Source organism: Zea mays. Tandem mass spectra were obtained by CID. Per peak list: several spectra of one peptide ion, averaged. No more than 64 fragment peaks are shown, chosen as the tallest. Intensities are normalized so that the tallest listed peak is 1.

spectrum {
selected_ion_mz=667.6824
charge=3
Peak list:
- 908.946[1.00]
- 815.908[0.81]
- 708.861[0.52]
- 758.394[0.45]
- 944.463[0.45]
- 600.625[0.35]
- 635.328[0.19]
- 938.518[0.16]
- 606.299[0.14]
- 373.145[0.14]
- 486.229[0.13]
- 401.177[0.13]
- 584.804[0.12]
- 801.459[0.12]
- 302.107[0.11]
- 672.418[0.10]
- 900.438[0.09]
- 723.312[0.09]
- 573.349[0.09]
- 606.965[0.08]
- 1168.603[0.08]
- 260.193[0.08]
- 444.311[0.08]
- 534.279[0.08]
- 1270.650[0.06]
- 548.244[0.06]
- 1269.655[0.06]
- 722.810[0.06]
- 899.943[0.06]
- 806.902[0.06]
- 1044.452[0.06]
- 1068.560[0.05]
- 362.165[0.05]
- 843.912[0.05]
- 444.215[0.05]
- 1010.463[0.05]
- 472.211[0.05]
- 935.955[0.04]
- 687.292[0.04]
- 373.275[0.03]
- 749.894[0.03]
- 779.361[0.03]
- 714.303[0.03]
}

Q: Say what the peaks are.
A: 260.193 (y2 +LK) | 373.275 (y3 +I) | 444.311 (y4 +A) | 573.349 (y5 +E) | 672.418 (y6 +V) | 801.459 (y7 +E) | 938.518 (y8 +H) | 534.279 (y9(2+) +E) | 1168.603 (y10 +T) | 584.804 (y10(2+)) | 1269.655 (y11 +T) | 635.328 (y11(2+)) | 708.861 (y12(2+) +F) | 758.394 (y13(2+) +V) | 815.908 (y14(2+) +D) | 908.946 (y15(2+) +W) | 606.299 (y15(3+)) | 944.463 (y16(2+) +A) | 486.229 (b4) | 806.902 (y14-H2O(2+)) | 899.943 (y15-H2O(2+)) | 900.438 (y15-NH3(2+)) | 935.955 (y16-NH3(2+)) | 302.107 (internal WD) | 362.165 (internal DVF) | 373.145 (internal AWD) | 401.177 (internal WDV) | 472.211 (internal AWDV) | 548.244 (internal WDVF) | 1270.650 (y11+i)

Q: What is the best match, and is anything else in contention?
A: {"LAWDVFTTEHEVEAILK": "99%"}